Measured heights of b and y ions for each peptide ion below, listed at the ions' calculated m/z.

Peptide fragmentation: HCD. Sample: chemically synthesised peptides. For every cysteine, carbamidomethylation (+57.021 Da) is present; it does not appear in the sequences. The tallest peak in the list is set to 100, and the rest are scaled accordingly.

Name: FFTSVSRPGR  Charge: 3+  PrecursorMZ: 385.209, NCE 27
175.12,2 y1
295.14,3 b2
329.19,4 y3
336.20,2 y6²⁺
379.72,13 y7²⁺
430.24,100 y8²⁺
503.78,50 y9²⁺
572.33,1 y5

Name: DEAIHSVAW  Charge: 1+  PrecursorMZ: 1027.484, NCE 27
316.11,18 b3
429.20,6 b4
566.26,85 b5
599.29,58 y5
653.29,82 b6
712.38,6 y6
752.36,56 b7
823.39,100 b8

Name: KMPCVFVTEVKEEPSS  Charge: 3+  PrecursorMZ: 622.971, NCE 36
106.05,100 y1
193.08,30 y2
259.12,5 b4²⁺
260.14,27 b2
290.13,86 y3
308.65,8 b5²⁺
382.19,24 b6²⁺
388.20,5 y7²⁺
419.18,5 y4
482.24,3 b8²⁺
517.23,51 b4
616.29,97 b5
676.31,38 y6
724.87,5 b12²⁺
763.36,65 b6
775.38,43 y7
789.39,24 b13²⁺
862.43,24 b7
904.43,14 y8
963.48,8 b8
1005.47,30 y9
1092.52,11 b9
1191.59,11 b10

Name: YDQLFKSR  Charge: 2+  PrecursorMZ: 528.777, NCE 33
175.12,36 y1
262.15,24 y2
269.16,5 y4²⁺
279.10,22 b2
389.73,15 y6²⁺
390.25,30 y3
407.16,35 b3
447.25,33 y7²⁺
537.31,100 y4
650.40,63 y5
778.46,46 y6
893.48,41 y7

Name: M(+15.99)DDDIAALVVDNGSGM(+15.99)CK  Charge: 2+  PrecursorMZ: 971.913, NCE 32
147.11,2 y1
263.07,26 b2
307.14,12 y2
378.10,22 b3
454.18,6 y3
493.12,100 b4
511.20,16 y4
598.23,8 y5
606.21,22 b5
655.25,20 y6
677.24,18 b6
748.28,21 b7
769.30,30 y7
861.37,14 b8
884.32,39 y8
960.43,5 b9
983.39,56 y9
1059.50,2 b10
1082.46,48 y10
1195.54,33 y11
1266.58,31 y12
1337.62,35 y13
1450.70,5 y14

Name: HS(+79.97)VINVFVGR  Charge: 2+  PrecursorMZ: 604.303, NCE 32
175.12,33 y1
232.14,27 y2
305.06,61 b2
331.21,19 y3
404.13,13 b3
478.28,50 y4
517.22,14 b4
577.35,33 y5
631.26,12 b5
691.39,94 y6
730.33,13 b6
804.47,100 y7
877.40,7 b7
903.54,87 y8
976.47,3 b8
1070.54,34 y9

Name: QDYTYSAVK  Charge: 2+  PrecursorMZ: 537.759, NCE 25
147.11,31 y1
244.09,27 b2
246.18,15 y2
317.22,12 y3
334.68,4 y6²⁺
404.25,58 y4
407.16,7 b3
416.22,22 y7²⁺
508.20,1 b4
567.31,100 y5
668.36,86 y6
829.34,1 b7
831.42,55 y7
928.40,1 b8
946.45,21 y8

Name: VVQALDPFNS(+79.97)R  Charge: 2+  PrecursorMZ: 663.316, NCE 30
175.12,10 y1
199.14,28 b2
327.20,44 b3
350.64,12 y5²⁺
398.24,30 b4
408.16,4 y6²⁺
456.16,3 y3
511.32,5 b5
564.25,5 y9²⁺
603.23,5 y4
626.35,5 b6
700.28,100 y5
815.31,29 y6
928.39,22 y7
999.43,31 y8

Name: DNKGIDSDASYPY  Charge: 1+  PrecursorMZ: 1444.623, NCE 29
230.08,1 b2
279.13,19 y2
358.17,7 b3
415.19,13 b4
442.20,7 y3
528.28,28 b5
643.30,45 b6
730.34,13 b7
845.36,37 b8
916.40,25 b9
1003.43,36 b10
1087.46,2 y10
1166.50,100 b11
1215.55,11 y11
1263.55,5 b12
1329.60,15 y12

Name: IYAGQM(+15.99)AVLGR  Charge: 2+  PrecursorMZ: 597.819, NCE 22
175.12,4 y1
232.14,35 y2
277.15,99 b2
345.22,37 y3
348.19,32 b3
395.72,5 y7²⁺
405.21,4 b4
424.23,6 y8²⁺
444.29,11 y4
459.74,100 y9²⁺
515.33,15 y5
533.27,7 b5
541.28,61 y10²⁺
662.37,17 y6
680.31,4 b6
751.34,3 b7
790.42,8 y7
847.45,39 y8
850.41,10 b8
918.48,89 y9
963.50,7 b9
1081.55,6 y10

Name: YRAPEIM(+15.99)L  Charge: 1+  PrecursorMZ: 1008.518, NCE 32
279.14,13 y2
320.17,74 b2
391.21,79 b3
392.22,13 y3
617.30,100 b5
618.32,53 y5
689.35,24 y6
730.39,30 b6
845.45,4 y7
877.42,24 b7

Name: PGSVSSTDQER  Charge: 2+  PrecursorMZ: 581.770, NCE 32
155.08,23 b2
175.12,7 y1
242.11,34 b3
304.16,2 y2
341.18,12 b4
428.21,3 b5
432.22,16 y3
547.25,5 y4
648.29,10 y5
731.32,2 b8
735.33,27 y6
822.36,100 y7
921.43,17 y8
1008.46,25 y9
1065.48,41 y10

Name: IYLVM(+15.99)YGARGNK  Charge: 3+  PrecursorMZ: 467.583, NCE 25
147.11,2 y1
277.15,31 b2
383.20,2 y7²⁺
390.24,3 b3
456.72,22 y8²⁺
506.26,34 y9²⁺
562.80,100 y10²⁺
602.34,4 y6
644.33,42 y11²⁺
765.40,5 y7
912.44,4 y8